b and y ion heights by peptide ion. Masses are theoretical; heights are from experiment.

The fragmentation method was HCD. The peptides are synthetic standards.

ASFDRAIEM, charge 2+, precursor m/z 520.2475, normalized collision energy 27
m/z:150.06, I:55, ann:y1+
m/z:159.08, I:21, ann:b2+
m/z:279.10, I:17, ann:y2+
m/z:324.66, I:4, ann:b6++
m/z:381.20, I:3, ann:b7++
m/z:392.18, I:2, ann:y3+
m/z:441.21, I:7, ann:y7++
m/z:445.72, I:7, ann:b8++
m/z:463.22, I:1, ann:y4+
m/z:484.73, I:3, ann:y8++
m/z:577.27, I:7, ann:b5+
m/z:619.32, I:5, ann:y5+
m/z:648.31, I:22, ann:b6+
m/z:734.35, I:28, ann:y6+
m/z:761.39, I:100, ann:b7+
m/z:881.42, I:56, ann:y7+
m/z:890.44, I:69, ann:b8+
m/z:968.45, I:13, ann:y8+

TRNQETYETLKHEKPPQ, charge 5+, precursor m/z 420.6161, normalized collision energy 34
m/z:129.58, I:2, ann:b2++
m/z:147.08, I:26, ann:y1+
m/z:186.60, I:2, ann:b3++
m/z:244.13, I:44, ann:y2+
m/z:250.63, I:2, ann:b4++
m/z:258.16, I:21, ann:b2+
m/z:341.18, I:100, ann:y3+
m/z:359.87, I:1, ann:y9+++
m/z:368.19, I:21, ann:y6++
m/z:372.20, I:27, ann:b3+
m/z:432.24, I:9, ann:y7++
m/z:447.21, I:2, ann:b7++
m/z:457.24, I:4, ann:y11+++
m/z:469.28, I:11, ann:y4+
m/z:488.78, I:7, ann:y8++
m/z:500.26, I:20, ann:b4+
m/z:501.25, I:6, ann:b12+++
m/z:539.31, I:22, ann:y9++
m/z:598.32, I:9, ann:y5+
m/z:603.83, I:24, ann:y10++
m/z:629.30, I:6, ann:b5+
m/z:685.36, I:9, ann:y11++
m/z:735.38, I:16, ann:y6+
m/z:863.47, I:4, ann:y7+

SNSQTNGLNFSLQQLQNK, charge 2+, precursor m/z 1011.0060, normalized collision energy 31
m/z:147.11, I:10, ann:y1+
m/z:202.08, I:51, ann:b2+
m/z:261.16, I:55, ann:y2+
m/z:289.11, I:31, ann:b3+
m/z:389.21, I:42, ann:y3+
m/z:502.30, I:65, ann:y4+
m/z:518.22, I:18, ann:b5+
m/z:630.36, I:57, ann:y5+
m/z:689.28, I:6, ann:b7+
m/z:758.42, I:54, ann:y6+
m/z:871.50, I:50, ann:y7+
m/z:958.53, I:100, ann:y8+
m/z:1063.48, I:8, ann:b10+
m/z:1105.60, I:76, ann:y9+
m/z:1219.64, I:99, ann:y10+
m/z:1332.73, I:24, ann:y11+
m/z:1389.75, I:70, ann:y12+
m/z:1503.79, I:52, ann:y13+
m/z:1604.84, I:37, ann:y14+

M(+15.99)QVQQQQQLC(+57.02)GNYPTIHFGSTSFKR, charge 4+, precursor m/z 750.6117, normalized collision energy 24
m/z:175.12, I:5, ann:y1+
m/z:276.10, I:12, ann:b2+
m/z:375.17, I:20, ann:b3+
m/z:503.23, I:21, ann:b4+
m/z:533.78, I:3, ann:y9++
m/z:624.63, I:17, ann:y16+++
m/z:631.29, I:18, ann:b5+
m/z:662.33, I:8, ann:y17+++
m/z:689.37, I:41, ann:y12++
m/z:705.01, I:3, ann:y18+++
m/z:747.70, I:3, ann:y19+++
m/z:759.35, I:20, ann:b6+
m/z:770.90, I:15, ann:y13++
m/z:782.42, I:6, ann:y7+
m/z:827.92, I:11, ann:y14++
m/z:856.43, I:58, ann:y15++
m/z:887.40, I:12, ann:b7+
m/z:929.48, I:6, ann:y8+
m/z:936.45, I:100, ann:y16++
m/z:992.99, I:42, ann:y17++
m/z:1015.46, I:14, ann:b8+
m/z:1057.02, I:14, ann:y18++
m/z:1066.54, I:6, ann:y9+
m/z:1121.05, I:3, ann:y19++
m/z:1128.55, I:6, ann:b9+
m/z:1377.73, I:5, ann:y12+

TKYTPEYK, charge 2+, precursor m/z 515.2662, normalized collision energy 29
m/z:147.11, I:10, ann:y1+
m/z:230.15, I:33, ann:b2+
m/z:310.18, I:31, ann:y2+
m/z:393.21, I:11, ann:b3+
m/z:439.22, I:2, ann:y3+
m/z:464.74, I:15, ann:y7++
m/z:494.26, I:5, ann:b4+
m/z:536.27, I:56, ann:y4+
m/z:637.32, I:25, ann:y5+
m/z:720.36, I:6, ann:b6+
m/z:800.38, I:100, ann:y6+
m/z:883.42, I:2, ann:b7+
m/z:928.48, I:2, ann:y7+

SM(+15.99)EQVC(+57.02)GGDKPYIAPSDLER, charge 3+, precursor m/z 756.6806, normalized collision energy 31
m/z:175.12, I:33, ann:y1+
m/z:235.07, I:54, ann:b2+
m/z:304.16, I:2, ann:y2+
m/z:358.68, I:16, ann:y6++
m/z:364.12, I:20, ann:b3+
m/z:394.20, I:3, ann:y7++
m/z:417.25, I:25, ann:y3+
m/z:492.18, I:24, ann:b4+
m/z:532.27, I:4, ann:y4+
m/z:580.80, I:4, ann:y10++
m/z:591.24, I:14, ann:b5+
m/z:619.30, I:11, ann:y5+
m/z:644.85, I:12, ann:y11++
m/z:716.36, I:100, ann:y6+
m/z:759.38, I:13, ann:y14++
m/z:787.39, I:74, ann:y7+
m/z:839.40, I:58, ann:y15++
m/z:888.93, I:34, ann:y16++
m/z:900.48, I:32, ann:y8+
m/z:952.96, I:12, ann:y17++
m/z:1017.48, I:39, ann:y18++
m/z:1063.54, I:15, ann:y9+
m/z:1160.59, I:84, ann:y10+
m/z:1288.69, I:5, ann:y11+

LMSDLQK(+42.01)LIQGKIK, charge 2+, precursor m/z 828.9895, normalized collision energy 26
m/z:147.11, I:17, ann:y1+
m/z:245.13, I:23, ann:b2+
m/z:260.20, I:23, ann:y2+
m/z:332.16, I:3, ann:b3+
m/z:388.29, I:8, ann:y3+
m/z:445.31, I:45, ann:y4+
m/z:447.19, I:19, ann:b4+
m/z:486.27, I:9, ann:b8++
m/z:549.36, I:3, ann:y9++
m/z:560.27, I:7, ann:b5+
m/z:573.37, I:44, ann:y5+
m/z:605.90, I:30, ann:y10++
m/z:663.41, I:21, ann:y11++
m/z:686.46, I:40, ann:y6+
m/z:688.33, I:10, ann:b6+
m/z:699.39, I:4, ann:b12++
m/z:706.93, I:100, ann:y12++
m/z:755.94, I:9, ann:b13++
m/z:772.45, I:40, ann:y13++
m/z:799.54, I:44, ann:y7+
m/z:858.44, I:21, ann:b7+
m/z:969.65, I:51, ann:y8+
m/z:971.52, I:24, ann:b8+
m/z:1084.61, I:15, ann:b9+
m/z:1097.70, I:50, ann:y9+
m/z:1210.79, I:16, ann:y10+
m/z:1212.67, I:11, ann:b10+
m/z:1325.82, I:10, ann:y11+
m/z:1412.85, I:39, ann:y12+
m/z:1510.87, I:13, ann:b13+

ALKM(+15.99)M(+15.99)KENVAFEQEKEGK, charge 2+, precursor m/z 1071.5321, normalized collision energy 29
m/z:333.18, I:40, ann:y3+
m/z:461.27, I:80, ann:y4+
m/z:590.31, I:40, ann:y5+
m/z:718.37, I:40, ann:y6+
m/z:847.42, I:40, ann:y7+
m/z:905.45, I:40, ann:b15++
m/z:915.42, I:60, ann:y15++
m/z:969.97, I:80, ann:b16++
m/z:979.47, I:80, ann:y16++
m/z:994.48, I:60, ann:y8+
m/z:1065.52, I:100, ann:y9+
m/z:1077.54, I:40, ann:b9+
m/z:1278.63, I:40, ann:y11+
m/z:1407.68, I:40, ann:y12+
m/z:1535.77, I:20, ann:y13+

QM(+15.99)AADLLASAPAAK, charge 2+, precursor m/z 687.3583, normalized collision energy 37
m/z:147.11, I:8, ann:y1+
m/z:218.15, I:22, ann:y2+
m/z:276.10, I:9, ann:b2+
m/z:289.19, I:7, ann:y3+
m/z:347.14, I:3, ann:b3+
m/z:386.24, I:100, ann:y4+
m/z:418.18, I:1, ann:b4+
m/z:457.28, I:16, ann:y5+
m/z:533.20, I:1, ann:b5+
m/z:544.31, I:18, ann:y6+
m/z:615.35, I:28, ann:y7+
m/z:728.43, I:17, ann:y8+
m/z:841.51, I:7, ann:y9+
m/z:956.54, I:7, ann:y10+
m/z:1027.58, I:4, ann:y11+
m/z:1098.62, I:6, ann:y12+

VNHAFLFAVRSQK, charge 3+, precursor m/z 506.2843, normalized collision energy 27
m/z:147.11, I:21, ann:y1+
m/z:214.12, I:21, ann:b2+
m/z:351.18, I:21, ann:b3+
m/z:418.24, I:16, ann:y7++
m/z:422.21, I:11, ann:b4+
m/z:474.78, I:11, ann:y8++
m/z:500.27, I:32, ann:b9++
m/z:518.30, I:11, ann:y4+
m/z:548.32, I:26, ann:y9++
m/z:569.28, I:21, ann:b5+
m/z:583.84, I:63, ann:y10++
m/z:617.37, I:21, ann:y5+
m/z:621.84, I:5, ann:b11++
m/z:652.37, I:100, ann:y11++
m/z:682.37, I:26, ann:b6+
m/z:685.87, I:11, ann:b12++
m/z:688.41, I:37, ann:y6+
m/z:709.39, I:26, ann:y12++
m/z:829.44, I:5, ann:b7+
m/z:835.48, I:32, ann:y7+
m/z:948.56, I:5, ann:y8+
m/z:1095.63, I:11, ann:y9+

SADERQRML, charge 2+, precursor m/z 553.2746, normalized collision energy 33
m/z:132.10, I:3, ann:y1+
m/z:159.08, I:10, ann:b2+
m/z:263.14, I:3, ann:y2+
m/z:274.10, I:4, ann:b3+
m/z:352.21, I:14, ann:y5++
m/z:416.73, I:100, ann:y6++
m/z:419.24, I:3, ann:y3+
m/z:422.21, I:16, ann:b7++
m/z:474.24, I:6, ann:y7++
m/z:487.73, I:4, ann:b8++
m/z:547.30, I:9, ann:y4+
m/z:559.25, I:2, ann:b5+